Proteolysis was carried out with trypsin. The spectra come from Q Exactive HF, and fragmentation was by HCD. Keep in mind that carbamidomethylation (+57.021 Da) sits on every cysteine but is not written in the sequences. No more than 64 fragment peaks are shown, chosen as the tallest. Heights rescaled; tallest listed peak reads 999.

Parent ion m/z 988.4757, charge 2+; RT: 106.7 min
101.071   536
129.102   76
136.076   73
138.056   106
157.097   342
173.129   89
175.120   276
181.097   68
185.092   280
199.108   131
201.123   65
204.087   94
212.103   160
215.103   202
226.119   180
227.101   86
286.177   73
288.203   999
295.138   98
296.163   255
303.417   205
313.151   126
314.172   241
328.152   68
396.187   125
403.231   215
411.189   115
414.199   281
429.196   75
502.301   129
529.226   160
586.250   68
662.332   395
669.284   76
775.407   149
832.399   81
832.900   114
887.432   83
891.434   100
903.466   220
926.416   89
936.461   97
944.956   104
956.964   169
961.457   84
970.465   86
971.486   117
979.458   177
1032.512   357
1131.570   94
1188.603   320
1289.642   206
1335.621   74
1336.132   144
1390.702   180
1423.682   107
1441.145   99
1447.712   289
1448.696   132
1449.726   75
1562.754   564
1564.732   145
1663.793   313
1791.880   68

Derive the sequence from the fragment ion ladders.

From precursor m/z 988.4757 and charge 2+, the neutral mass comes to 1974.937 Da.

The y ions, taken from the C-terminus, build up from water plus a proton (19.018):
y1 175.120: +156.102 = R
y2 288.203: +113.083 = L/I
y3 403.231: +115.028 = D
y4 502.301: +99.070 = V
y5 662.332: +160.031 = C(+57.02)
y6 775.407: +113.075 = L/I
y7 903.466: +128.059 = Q
y8 1032.512: +129.046 = E
y9 1131.570: +99.058 = V
y10 1188.603: +57.033 = G
y11 1289.642: +101.039 = T
y12 1390.702: +101.060 = T
y13 1447.712: +57.010 = G
y14 1562.754: +115.042 = a gap consistent with D
y15 1663.793: +101.039 = T
What is left from the last y ion to MH+: 312.15 = residues left unassigned

From the N-terminus, the b series, with one proton (1.007) as its origin:
b2 185.092: +184.085 = a gap (could be P + S, in either order)
b3 313.151: +128.059 = Q
b4 414.199: +101.048 = T
b5 529.226: +115.027 = a gap consistent with D
b6 586.250: +57.024 = G

Combined: <gap 184.085>QT<gap 115.027>GTTGVEQLCVDLR. These steps give only the mass of each gap. L stands for leucine or isoleucine, which have the same mass.

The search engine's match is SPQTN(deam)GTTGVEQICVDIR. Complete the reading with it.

SP weighs 184.085, for the gap of 184.085.
N(deam) weighs 115.027, for the gap of 115.027.
Total: 1974.932 Da calculated, 1974.937 Da from the precursor.

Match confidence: very high
Identified fragments: immonium Q (101.071); a(2) (157.097); y(1) (175.120); b(2) (185.092); int VD (215.103); int PQ (226.119); y(2) (288.203); b(3)-H2O (295.138); b(3) (313.151); b(4)-H2O (396.187); y(3) (403.231); b(4) (414.199); y(4) (502.301); b(5) (529.226); b(6) (586.250); y(5) (662.332); b(7)-H2O (669.284); y(6) (775.407); y(15)++ (832.399); y(15)++ iso1 (832.900); y(16)-H2O++ (887.432); y(7) (903.466); b(10)-H2O (926.416); y(17)-NH3++ (936.461); y(17)++ (944.956); precursor-H2O++ (979.458); y(8) (1032.512); y(9) (1131.570); y(10) (1188.603); y(11) (1289.642); y(12) (1390.702); y(13) (1447.712); y(14) (1562.754); y(15) (1663.793); y(16) (1791.880)